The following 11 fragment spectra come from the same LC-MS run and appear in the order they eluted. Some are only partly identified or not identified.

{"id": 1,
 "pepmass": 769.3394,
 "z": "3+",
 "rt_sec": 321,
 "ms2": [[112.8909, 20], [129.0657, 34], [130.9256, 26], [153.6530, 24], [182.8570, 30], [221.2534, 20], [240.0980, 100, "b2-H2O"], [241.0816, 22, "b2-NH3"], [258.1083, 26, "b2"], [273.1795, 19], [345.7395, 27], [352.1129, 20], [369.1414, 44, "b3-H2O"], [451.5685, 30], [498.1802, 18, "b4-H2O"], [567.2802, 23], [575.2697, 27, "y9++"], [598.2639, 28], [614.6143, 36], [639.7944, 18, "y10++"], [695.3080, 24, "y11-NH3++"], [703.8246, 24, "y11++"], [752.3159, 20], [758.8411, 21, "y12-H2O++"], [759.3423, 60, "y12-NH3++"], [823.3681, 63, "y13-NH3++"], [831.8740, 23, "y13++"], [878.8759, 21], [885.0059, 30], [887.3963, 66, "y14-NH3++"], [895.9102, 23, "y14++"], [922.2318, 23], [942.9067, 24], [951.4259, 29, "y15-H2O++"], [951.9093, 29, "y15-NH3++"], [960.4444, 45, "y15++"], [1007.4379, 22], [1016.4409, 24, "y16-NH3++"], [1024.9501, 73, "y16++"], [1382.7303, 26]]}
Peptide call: EQEEQQQQEGHNNKEEH(+57.02)K
Confidence: 15%
Lower-ranked matches: EQEEQQQQEGH(+57.02)NNKEEHK (prob. 10%); EQEEQQQQEGHNNKEE(+57.02)HK (prob. 5%); EQEEQQQQEGHNNKE(+57.02)EHK (prob. 5%)

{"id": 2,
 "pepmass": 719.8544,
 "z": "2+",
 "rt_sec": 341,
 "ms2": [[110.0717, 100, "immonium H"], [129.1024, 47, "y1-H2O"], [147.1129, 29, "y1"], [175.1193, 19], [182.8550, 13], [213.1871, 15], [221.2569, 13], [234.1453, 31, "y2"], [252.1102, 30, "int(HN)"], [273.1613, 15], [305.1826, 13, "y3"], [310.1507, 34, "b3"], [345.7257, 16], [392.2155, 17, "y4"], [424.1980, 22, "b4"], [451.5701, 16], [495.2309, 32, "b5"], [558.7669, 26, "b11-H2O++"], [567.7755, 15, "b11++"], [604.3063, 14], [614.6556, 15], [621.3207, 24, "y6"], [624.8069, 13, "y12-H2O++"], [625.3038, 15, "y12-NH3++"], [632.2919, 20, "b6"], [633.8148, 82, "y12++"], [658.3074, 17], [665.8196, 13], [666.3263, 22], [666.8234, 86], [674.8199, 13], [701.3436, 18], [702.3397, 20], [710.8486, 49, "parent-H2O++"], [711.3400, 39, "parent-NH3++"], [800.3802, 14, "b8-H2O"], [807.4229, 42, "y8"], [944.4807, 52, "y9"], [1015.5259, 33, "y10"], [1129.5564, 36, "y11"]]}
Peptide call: TAHNAHSVTQSASK
Confidence: 99%
Lower-ranked matches: none close
Backbone bonds with an ion: 10 of 13; Stretches of unproven order: T1-A2, S7-V8, T9-Q10

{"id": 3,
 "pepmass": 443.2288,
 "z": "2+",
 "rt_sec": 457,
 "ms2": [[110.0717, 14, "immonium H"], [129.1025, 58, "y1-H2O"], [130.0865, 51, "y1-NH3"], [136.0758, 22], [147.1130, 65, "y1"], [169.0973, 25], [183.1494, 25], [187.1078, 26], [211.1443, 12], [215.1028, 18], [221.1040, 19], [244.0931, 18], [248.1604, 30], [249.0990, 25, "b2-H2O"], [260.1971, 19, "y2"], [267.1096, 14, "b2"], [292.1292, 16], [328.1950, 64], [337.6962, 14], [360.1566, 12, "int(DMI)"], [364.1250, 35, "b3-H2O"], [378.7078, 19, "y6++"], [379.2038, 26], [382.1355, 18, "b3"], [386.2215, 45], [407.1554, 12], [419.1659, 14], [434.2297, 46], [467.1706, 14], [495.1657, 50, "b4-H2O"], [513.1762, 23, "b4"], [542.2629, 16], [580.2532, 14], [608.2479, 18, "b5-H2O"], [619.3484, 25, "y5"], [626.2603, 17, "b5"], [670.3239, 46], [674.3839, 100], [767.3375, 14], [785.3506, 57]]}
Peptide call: EHDMIIK
Confidence: 99%
Lower-ranked matches: none close
Backbone bonds with an ion: 6 of 6; Stretches of unproven order: none

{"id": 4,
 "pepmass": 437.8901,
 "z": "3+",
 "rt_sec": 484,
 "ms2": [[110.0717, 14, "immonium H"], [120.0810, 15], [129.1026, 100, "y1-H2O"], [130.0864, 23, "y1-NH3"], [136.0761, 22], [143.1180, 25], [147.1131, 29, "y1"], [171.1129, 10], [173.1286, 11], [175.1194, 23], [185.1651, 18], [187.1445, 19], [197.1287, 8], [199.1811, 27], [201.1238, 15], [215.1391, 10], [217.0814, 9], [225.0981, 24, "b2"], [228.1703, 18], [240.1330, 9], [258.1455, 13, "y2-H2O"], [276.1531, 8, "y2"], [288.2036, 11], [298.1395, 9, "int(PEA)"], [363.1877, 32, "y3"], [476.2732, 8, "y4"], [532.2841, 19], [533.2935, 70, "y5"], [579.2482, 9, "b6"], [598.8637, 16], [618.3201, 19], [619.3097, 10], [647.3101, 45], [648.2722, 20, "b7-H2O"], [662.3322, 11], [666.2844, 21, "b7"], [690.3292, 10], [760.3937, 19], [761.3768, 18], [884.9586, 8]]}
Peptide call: SHPEAGSIGISEK
Confidence: 99%
Lower-ranked matches: none close
Backbone bonds with an ion: 8 of 12; Stretches of unproven order: S1-H2, P3-G6

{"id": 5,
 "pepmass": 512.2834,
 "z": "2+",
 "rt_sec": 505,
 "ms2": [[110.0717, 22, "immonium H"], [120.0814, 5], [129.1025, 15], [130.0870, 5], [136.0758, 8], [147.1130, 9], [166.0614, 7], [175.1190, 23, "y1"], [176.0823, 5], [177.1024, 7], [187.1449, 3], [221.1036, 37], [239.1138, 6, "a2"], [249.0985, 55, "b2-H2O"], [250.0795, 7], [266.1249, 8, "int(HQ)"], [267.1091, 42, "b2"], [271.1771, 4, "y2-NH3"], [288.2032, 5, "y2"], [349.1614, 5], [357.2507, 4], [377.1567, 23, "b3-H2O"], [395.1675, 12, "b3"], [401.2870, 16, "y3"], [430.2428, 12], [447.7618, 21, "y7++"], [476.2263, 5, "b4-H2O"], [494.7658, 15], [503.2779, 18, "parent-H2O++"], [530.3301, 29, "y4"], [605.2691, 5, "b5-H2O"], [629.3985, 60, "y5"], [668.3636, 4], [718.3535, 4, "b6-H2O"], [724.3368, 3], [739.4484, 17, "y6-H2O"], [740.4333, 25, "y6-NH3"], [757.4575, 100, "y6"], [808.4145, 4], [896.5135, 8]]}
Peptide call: EHQVELIR
Confidence: 99%
Lower-ranked matches: none close
Backbone bonds with an ion: 7 of 7; Stretches of unproven order: none

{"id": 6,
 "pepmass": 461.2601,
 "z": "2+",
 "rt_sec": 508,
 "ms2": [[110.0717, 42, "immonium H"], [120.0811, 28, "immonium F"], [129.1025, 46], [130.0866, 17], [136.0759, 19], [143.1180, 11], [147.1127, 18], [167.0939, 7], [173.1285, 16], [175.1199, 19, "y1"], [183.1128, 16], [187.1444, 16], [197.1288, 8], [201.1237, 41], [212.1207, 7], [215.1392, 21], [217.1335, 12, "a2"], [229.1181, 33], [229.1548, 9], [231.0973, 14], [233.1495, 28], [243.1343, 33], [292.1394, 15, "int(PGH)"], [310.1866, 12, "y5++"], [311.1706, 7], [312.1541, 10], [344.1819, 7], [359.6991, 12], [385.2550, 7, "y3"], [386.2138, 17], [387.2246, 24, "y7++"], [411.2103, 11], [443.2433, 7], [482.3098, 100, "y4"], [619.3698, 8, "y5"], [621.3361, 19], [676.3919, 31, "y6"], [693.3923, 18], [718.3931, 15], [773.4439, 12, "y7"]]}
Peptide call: FPGHPPLR with an M+1 precursor
Confidence: 99%
Lower-ranked matches: none close
Backbone bonds with an ion: 6 of 7; Stretches of unproven order: P6-L7

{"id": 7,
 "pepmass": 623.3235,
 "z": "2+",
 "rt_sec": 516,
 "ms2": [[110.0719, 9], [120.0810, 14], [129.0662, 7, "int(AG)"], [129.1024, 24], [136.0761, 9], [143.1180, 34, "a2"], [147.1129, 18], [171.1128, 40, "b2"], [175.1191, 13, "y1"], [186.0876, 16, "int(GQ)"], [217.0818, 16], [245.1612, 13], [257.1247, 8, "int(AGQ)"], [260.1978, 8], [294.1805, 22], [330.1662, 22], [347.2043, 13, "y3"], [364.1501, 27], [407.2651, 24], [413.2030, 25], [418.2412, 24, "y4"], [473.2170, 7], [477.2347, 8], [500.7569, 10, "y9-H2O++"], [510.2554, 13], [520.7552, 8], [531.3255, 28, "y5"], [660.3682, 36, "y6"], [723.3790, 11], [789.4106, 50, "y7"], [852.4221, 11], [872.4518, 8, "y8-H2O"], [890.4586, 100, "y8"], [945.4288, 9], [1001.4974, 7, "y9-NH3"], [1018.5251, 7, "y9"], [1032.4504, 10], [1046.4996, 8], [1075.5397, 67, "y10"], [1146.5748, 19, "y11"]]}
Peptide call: VAGQTEELATAR
Confidence: 99%
Lower-ranked matches: none close
Backbone bonds with an ion: 10 of 11; Stretches of unproven order: T10-A11

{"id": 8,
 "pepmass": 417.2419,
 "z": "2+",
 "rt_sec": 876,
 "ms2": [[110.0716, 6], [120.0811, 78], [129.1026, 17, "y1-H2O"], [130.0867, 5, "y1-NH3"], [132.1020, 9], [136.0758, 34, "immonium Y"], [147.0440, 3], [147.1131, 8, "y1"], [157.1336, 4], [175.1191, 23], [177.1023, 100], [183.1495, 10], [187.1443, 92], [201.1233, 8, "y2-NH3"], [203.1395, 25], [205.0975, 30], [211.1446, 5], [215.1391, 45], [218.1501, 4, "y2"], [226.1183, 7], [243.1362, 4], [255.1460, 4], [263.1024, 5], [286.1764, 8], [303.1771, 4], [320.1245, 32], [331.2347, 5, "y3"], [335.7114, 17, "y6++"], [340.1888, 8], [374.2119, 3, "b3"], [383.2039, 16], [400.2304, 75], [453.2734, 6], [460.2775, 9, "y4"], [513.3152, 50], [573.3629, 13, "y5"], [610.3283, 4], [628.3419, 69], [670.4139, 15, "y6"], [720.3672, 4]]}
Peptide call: YPIELAK
Confidence: 90%
Lower-ranked matches: none close
Backbone bonds with an ion: 6 of 6; Stretches of unproven order: none

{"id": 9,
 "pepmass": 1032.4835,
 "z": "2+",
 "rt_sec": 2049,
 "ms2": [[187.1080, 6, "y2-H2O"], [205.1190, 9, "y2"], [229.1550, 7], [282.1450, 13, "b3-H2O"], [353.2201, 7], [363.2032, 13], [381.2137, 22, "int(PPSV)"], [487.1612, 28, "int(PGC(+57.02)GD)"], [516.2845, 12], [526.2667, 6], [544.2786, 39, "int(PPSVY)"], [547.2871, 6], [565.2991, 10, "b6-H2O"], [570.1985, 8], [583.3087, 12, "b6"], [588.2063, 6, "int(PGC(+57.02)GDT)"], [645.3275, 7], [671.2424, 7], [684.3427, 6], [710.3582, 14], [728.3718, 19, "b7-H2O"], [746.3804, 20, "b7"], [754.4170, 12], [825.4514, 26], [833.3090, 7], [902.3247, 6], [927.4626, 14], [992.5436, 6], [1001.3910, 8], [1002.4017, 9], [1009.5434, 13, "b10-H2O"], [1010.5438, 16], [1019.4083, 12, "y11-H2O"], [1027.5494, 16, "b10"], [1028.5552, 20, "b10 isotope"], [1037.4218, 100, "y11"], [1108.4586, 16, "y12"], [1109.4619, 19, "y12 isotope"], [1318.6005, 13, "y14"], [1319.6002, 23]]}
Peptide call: TTPPSVYPLAPGC(+57.02)GDTTGSSV
Confidence: 90%
Lower-ranked matches: none close
Backbone bonds with an ion: 5 of 20; Stretches of unproven order: T1-V6, P8-L9, P11-S19, S20-V21

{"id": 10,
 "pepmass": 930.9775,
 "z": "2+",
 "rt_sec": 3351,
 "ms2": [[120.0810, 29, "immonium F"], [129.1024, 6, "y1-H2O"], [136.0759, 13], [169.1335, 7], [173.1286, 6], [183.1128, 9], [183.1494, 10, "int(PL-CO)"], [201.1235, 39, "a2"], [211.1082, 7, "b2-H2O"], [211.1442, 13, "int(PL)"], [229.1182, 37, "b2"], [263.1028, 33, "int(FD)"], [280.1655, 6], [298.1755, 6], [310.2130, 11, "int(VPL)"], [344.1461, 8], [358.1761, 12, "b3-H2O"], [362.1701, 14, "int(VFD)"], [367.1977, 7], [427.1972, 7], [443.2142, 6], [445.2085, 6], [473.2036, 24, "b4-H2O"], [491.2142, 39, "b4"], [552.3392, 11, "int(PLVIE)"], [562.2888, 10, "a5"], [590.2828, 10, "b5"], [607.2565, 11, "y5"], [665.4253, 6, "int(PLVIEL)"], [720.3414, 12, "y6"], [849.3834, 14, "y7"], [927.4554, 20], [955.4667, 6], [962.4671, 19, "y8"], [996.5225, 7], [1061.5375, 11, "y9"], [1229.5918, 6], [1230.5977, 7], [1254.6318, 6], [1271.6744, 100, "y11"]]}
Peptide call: EVFDVPLVIELTDDEK
Confidence: 99%
Lower-ranked matches: none close
Backbone bonds with an ion: 8 of 15; Stretches of unproven order: E1-V2, F3-D4, P6-L7, T12-K16

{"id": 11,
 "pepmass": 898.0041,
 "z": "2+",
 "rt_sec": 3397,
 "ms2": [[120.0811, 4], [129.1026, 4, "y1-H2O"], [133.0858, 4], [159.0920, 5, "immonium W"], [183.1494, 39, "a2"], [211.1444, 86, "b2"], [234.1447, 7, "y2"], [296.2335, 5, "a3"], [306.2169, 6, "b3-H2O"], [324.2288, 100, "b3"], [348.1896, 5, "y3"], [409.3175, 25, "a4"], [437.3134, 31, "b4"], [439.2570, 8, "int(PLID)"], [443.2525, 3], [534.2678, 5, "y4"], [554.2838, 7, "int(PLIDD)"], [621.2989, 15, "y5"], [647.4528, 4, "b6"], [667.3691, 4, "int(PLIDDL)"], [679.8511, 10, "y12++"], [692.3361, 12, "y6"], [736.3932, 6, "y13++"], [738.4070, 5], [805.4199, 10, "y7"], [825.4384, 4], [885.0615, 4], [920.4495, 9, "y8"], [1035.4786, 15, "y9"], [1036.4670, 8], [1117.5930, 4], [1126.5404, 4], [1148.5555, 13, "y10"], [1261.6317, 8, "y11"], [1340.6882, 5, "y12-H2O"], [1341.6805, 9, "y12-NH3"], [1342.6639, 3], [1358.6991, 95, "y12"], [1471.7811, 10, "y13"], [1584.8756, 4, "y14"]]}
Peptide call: LPILPLIDDLASWNSK
Confidence: 99%
Lower-ranked matches: none close
Backbone bonds with an ion: 13 of 15; Stretches of unproven order: L1-P2, S15-K16

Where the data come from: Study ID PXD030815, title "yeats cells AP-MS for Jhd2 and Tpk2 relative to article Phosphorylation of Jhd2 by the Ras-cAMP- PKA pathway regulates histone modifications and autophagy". Organism of origin: Saccharomyces cerevisiae. Conditions of this sample: material: affinity-purified protein complexes from cell lysate; medium: YPD rich medium; time: grown to OD600 1.0; extract: anti-FLAG or IgG bead affinity purification, on-bead trypsin digest. Proteins were cut into peptides with trypsin. Measured on Q Exactive HF (HCD).